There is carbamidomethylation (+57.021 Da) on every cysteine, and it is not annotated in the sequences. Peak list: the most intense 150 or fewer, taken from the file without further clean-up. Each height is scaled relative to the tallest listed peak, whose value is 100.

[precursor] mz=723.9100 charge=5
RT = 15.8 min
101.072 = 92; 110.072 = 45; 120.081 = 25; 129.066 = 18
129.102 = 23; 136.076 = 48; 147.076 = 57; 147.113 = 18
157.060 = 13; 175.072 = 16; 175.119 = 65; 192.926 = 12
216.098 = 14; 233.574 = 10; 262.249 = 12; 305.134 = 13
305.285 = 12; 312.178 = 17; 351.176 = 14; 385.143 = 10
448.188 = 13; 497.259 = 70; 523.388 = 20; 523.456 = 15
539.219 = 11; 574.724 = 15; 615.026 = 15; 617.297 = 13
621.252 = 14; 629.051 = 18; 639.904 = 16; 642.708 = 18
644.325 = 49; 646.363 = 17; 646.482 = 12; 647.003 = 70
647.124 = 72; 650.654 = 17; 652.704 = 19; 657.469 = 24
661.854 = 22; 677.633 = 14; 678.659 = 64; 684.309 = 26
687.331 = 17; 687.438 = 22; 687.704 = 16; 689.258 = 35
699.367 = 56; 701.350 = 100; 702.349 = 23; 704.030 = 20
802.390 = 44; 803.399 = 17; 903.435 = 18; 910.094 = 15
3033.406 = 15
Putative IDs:
1. SSQSNYGQHGSGSSQSSGYGQHGSSSGQTTGFGQHR selected as M+1, probability 35%
2. SSQSN(deam)YGQHGSGSSQSSGYGQHGSSSGQTTGFGQHR, probability 5%
3. anything else, probability 60%
Neutral mass: 3614.514 Da (M+1 peak)
Ions assigned, assuming the first: {"101.072": "immonium Q", "110.072": "immonium H", "120.081": "immonium F", "136.076": "immonium Y", "147.076": "a2", "157.060": "b2-H2O", "175.072": "b2", "175.119": "y1", "312.178": "y2", "351.176": "y6++", "497.259": "y4", "644.325": "y5", "701.350": "y6", "702.349": "y6 13C", "802.390": "y7", "803.399": "y7 13C", "903.435": "y8"}

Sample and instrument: Sample from Homo sapiens. Experimental condition: material: breast tissue section, tumor-distant; clinical group: breast adenocarcinoma; method: label-free LC-MS/MS, Q Exactive. Cleaved with trypsin. Fragmentation by HCD.